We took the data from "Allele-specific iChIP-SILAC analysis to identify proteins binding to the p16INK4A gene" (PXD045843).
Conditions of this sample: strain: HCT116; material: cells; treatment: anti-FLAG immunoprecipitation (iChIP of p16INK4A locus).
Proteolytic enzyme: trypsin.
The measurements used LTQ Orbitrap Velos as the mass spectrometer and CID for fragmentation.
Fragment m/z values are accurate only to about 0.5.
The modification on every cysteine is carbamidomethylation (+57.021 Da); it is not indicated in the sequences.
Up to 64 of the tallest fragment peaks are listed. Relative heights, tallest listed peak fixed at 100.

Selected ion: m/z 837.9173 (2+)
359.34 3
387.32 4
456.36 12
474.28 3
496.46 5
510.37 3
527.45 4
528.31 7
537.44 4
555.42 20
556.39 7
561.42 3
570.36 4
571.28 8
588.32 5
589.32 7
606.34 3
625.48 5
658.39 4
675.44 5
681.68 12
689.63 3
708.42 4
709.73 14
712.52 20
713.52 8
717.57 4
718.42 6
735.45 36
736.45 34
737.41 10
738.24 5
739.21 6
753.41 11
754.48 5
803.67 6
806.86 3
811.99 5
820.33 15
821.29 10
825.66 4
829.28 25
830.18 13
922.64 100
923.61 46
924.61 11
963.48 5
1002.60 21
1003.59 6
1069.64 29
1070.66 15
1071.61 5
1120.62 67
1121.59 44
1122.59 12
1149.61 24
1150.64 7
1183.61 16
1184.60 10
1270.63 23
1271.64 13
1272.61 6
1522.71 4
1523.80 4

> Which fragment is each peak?
387.32 = b4-H2O | 474.28 = b5-H2O | 496.46 = y4 | 588.32 = b6-H2O | 589.32 = b6-NH3 | 606.34 = b6 | 625.48 = y5 | 709.73 = y12++ | 712.52 = y6 | 713.52 = y6 isotope | 735.45 = b7-H2O | 753.41 = b7 | 754.48 = b7 isotope | 825.66 = y7 | 829.28 = precursor-H2O++ | 922.64 = y8 | 923.61 = y8 isotope | 963.48 = b9 | 1069.64 = y9 | 1070.66 = y9 isotope | 1183.61 = y10 | 1184.60 = y10 isotope | 1270.63 = y11 | 1271.64 = y11 isotope | 1522.71 = b14 | 1523.80 = b14 isotope

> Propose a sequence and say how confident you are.
- EGAFSNFPISEETIK(+6.02) | 99%

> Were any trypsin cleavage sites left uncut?
Count: 0.

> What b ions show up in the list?
b6, b7, b9 and b14.

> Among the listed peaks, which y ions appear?
y4, y5, y6, y7, y8, y9, y10, y11 and y12.

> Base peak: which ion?
m/z 922.64 is due to y8, that is, the last 8 residues (PISEETIK), charge 1+.